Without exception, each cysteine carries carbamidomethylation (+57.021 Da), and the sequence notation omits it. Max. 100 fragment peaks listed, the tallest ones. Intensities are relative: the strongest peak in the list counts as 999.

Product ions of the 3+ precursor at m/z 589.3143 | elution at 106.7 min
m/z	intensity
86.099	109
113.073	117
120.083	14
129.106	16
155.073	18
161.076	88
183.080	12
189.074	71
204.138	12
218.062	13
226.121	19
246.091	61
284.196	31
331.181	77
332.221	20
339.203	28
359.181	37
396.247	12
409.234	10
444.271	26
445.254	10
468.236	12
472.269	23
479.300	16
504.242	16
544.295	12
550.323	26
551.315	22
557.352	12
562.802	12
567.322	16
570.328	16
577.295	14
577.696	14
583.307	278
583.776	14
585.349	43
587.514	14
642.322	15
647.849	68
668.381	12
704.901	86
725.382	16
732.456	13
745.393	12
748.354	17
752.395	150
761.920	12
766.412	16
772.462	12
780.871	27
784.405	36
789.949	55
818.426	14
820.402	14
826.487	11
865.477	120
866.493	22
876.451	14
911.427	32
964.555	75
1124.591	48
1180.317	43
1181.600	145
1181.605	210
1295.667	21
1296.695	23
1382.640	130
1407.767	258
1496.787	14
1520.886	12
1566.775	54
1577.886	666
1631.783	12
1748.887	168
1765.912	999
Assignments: 204.14 -> y2 +GK, 479.30 -> y4 +FK, 752.40 -> y7 +SDA, 865.48 -> y8 +L, 964.56 -> y9 +V, 1124.59 -> y10 +C, 562.80 -> y10 2+, 1181.60 -> y11 +G, 647.85 -> y12 2+ +L, 1407.77 -> y13 +L, 1520.89 -> y14 +L, 1577.89 -> y15 +G, 189.07 -> b2 +GM, 246.09 -> b3 +G, 359.18 -> b4 +L, 472.27 -> b5 +L, 585.35 -> b6 +L, 567.32 -> b6-H2O, 784.41 -> b8-H2O, 161.08 -> a2, 331.18 -> a4, 444.27 -> a5, 557.35 -> a6, 583.31 -> p-H2O 3+, 218.06 -> internal GC, 86.10 -> immonium L/I, 120.08 -> immonium F
Best hit: GMGLLLGCVLSDAFKGK
Chance of being right: 50%
Other possibilities: GMGLLIGCVLSDAFKGK, probability 50%

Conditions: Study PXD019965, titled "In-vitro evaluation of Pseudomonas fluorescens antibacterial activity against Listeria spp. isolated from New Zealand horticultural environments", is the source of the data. Organism(s): Pseudomonas fluorescens. The sample: material: cells; medium: BHI broth; time: 24 h growth; extract: whole-cell lysate, tryptic digest. Proteolysis: trypsin. MS instrument: TripleTOF 6600.